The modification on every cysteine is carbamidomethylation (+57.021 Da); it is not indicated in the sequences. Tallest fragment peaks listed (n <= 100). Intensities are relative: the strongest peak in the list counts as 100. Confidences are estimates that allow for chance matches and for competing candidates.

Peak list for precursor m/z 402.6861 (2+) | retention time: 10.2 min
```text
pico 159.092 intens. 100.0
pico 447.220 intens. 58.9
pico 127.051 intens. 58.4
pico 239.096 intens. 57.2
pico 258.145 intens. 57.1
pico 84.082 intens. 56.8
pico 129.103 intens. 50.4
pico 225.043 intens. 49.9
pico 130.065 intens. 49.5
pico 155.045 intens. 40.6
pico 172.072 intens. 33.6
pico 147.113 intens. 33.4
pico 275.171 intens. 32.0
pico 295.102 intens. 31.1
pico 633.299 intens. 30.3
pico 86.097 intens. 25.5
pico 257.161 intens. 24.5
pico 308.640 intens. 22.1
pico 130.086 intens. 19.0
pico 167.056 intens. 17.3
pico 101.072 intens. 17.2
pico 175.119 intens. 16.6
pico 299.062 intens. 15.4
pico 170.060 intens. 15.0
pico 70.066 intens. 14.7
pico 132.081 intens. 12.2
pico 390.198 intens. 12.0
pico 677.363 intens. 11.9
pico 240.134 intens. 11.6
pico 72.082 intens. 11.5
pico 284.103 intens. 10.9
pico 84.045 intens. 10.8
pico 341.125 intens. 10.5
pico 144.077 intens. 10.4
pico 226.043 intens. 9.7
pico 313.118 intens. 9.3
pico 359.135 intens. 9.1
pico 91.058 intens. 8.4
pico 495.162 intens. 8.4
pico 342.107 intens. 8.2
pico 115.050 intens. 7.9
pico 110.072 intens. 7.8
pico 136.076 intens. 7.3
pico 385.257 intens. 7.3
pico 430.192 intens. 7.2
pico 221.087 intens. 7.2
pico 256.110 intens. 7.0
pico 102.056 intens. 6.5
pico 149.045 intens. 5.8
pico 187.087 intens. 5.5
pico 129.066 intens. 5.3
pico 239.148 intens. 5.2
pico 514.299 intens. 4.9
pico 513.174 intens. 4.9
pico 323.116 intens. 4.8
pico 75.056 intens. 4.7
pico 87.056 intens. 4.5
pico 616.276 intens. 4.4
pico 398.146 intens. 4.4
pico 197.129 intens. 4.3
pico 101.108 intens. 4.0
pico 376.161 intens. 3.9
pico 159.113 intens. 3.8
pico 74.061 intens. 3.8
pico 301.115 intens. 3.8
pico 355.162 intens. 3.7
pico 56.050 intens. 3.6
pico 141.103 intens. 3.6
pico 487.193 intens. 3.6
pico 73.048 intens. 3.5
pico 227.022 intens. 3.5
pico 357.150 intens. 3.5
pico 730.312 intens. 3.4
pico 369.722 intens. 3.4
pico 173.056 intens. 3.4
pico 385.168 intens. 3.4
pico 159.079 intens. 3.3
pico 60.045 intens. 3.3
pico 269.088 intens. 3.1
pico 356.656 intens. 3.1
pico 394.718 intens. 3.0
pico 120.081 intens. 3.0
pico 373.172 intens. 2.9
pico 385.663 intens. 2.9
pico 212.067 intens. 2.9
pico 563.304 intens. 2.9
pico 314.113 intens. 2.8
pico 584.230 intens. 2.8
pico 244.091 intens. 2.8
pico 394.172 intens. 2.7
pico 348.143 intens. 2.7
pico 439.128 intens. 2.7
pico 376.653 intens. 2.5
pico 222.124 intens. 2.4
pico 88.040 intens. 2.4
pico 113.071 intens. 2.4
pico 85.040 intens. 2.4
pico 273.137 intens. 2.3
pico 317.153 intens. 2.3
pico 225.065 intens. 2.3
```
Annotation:
147.113 y1
275.171 y2
390.198 y3
447.220 y4
633.299 y5
317.153 y5(2+)
172.072 b2
129.103 y1-H2O
130.086 y1-NH3
257.161 y2-H2O
258.145 y2-NH3
373.172 y3-NH3
430.192 y4-NH3
616.276 y5-NH3
308.640 y5-NH3(2+)
730.312 y6-NH3
155.045 b2-NH3
341.125 b3-NH3
398.146 b4-NH3
513.174 b5-NH3
144.077 a2
394.172 p-NH3(2+)
301.115 GDQ internal
359.135 WGD internal
487.193 WGDQ internal
84.045 immonium Q-NH3
84.082 immonium K-NH3
87.056 immonium N
88.040 immonium D
101.072 immonium Q
101.108 immonium K
159.092 immonium W
Proposed sequence: GNWGDQK 99%
Formula: C34H49N11O12
Cleavages seen: 5 of 6

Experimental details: Digestion of the proteins employed trypsin. Fragmentation technique: HCD.